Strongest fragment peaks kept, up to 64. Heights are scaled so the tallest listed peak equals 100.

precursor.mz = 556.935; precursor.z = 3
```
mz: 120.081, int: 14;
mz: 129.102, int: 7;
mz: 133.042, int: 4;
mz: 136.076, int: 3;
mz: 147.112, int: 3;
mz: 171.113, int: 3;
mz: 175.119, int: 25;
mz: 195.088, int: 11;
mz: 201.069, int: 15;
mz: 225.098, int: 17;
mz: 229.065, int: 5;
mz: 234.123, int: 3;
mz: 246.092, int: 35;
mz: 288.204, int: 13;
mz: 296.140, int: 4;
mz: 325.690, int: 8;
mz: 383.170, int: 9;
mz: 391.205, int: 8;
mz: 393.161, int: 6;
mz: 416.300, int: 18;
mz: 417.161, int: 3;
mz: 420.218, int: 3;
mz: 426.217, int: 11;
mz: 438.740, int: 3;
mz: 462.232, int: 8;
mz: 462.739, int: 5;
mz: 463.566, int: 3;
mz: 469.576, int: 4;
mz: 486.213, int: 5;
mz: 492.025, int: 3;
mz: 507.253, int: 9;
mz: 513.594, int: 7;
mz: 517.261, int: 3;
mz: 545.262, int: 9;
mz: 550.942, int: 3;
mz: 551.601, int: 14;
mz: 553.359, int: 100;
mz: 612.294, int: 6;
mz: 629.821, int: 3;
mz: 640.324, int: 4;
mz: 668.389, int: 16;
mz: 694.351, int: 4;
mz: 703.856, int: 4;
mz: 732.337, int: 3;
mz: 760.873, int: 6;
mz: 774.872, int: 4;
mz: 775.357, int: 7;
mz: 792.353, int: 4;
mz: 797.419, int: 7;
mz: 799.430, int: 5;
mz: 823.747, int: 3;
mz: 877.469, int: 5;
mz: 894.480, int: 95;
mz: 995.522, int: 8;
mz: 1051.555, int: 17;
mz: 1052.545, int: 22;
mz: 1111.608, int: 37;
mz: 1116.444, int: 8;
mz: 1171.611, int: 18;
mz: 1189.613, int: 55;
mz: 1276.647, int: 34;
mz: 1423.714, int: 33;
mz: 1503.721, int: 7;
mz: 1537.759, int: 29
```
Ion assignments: 553.36 = y4, 894.48 = y7, 1189.61 = y10, 246.09 = b2, 1276.65 = y11, 1423.71 = y12, 1537.76 = y13, 175.12 = y1, 1052.55 = y9, 1171.61 = y10-H2O, 416.30 = y3, 225.10 = internal SH, 668.39 = y5, 120.08 = imm(F), 288.20 = y2, 195.09 = internal HG, 426.22 = y11^3, 383.17 = internal SHGT, 1116.44 = b10, 325.69 = y5-H2O^2, 995.52 = y8, 393.16 = b3, 760.87 = y13-NH3^2, 486.21 = internal NFSH, 229.07 = b2-NH3, 629.82 = y11-H2O^2, 438.74 = y7-H2O^2
Putative IDs:
1. MNFSHGTPEDHKLR, 0.99
Theoretical neutral mass: 1667.7838 Da
Cleavages seen: 12 of 13
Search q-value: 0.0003
Observed mass: 1667.783 Da
Stretches of unproven order: P8-E9

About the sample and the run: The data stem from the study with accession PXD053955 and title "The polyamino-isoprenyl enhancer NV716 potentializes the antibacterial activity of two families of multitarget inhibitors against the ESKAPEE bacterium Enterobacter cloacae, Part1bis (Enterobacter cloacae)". Sample: Enterobacter cloacae. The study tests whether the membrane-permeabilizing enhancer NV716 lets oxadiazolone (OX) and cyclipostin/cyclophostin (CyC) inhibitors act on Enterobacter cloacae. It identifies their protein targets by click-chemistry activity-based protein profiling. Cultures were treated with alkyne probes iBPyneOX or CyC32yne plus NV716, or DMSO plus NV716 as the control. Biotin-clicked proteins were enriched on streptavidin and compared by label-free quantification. Conditions of this sample: strain: ATCC 23355; material: cell lysate; extract: streptavidin enrichment of click-labelled proteins. The proteins underwent trypsin digestion. Mass spectrometer: Q Exactive Plus. These are deconvoluted peaks, so an ion of higher charge, the precursor included, can appear at its 1+ m/z.